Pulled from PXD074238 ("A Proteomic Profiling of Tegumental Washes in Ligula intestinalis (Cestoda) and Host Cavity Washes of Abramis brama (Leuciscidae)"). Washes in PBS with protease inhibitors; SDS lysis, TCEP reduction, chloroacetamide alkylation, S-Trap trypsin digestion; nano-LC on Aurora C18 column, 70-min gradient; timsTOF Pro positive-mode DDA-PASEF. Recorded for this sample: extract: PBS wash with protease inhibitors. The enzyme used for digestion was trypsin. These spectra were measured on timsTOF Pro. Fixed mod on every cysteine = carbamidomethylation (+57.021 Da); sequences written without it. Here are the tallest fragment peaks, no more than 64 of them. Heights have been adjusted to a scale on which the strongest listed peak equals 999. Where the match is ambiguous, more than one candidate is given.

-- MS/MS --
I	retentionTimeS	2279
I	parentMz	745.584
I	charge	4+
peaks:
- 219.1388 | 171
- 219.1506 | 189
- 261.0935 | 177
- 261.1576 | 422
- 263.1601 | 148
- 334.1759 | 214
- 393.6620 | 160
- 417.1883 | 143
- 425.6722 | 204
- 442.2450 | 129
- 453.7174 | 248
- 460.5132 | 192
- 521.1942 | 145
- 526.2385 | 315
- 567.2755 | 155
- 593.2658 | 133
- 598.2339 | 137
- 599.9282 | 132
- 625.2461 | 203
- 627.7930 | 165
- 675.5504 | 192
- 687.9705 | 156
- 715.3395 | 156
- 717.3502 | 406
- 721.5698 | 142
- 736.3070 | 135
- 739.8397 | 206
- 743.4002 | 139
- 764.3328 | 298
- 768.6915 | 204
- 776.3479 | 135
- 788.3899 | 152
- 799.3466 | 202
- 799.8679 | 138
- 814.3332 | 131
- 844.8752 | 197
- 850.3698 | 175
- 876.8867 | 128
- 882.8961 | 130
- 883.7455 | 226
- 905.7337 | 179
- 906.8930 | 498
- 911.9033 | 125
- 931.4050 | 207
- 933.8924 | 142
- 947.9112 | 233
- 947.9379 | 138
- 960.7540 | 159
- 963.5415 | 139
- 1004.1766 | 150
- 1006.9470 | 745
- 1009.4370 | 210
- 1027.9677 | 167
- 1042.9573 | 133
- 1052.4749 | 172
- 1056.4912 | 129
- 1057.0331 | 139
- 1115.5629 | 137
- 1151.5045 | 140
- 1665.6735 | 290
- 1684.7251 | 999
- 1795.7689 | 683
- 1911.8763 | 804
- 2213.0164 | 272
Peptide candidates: no peptide assigned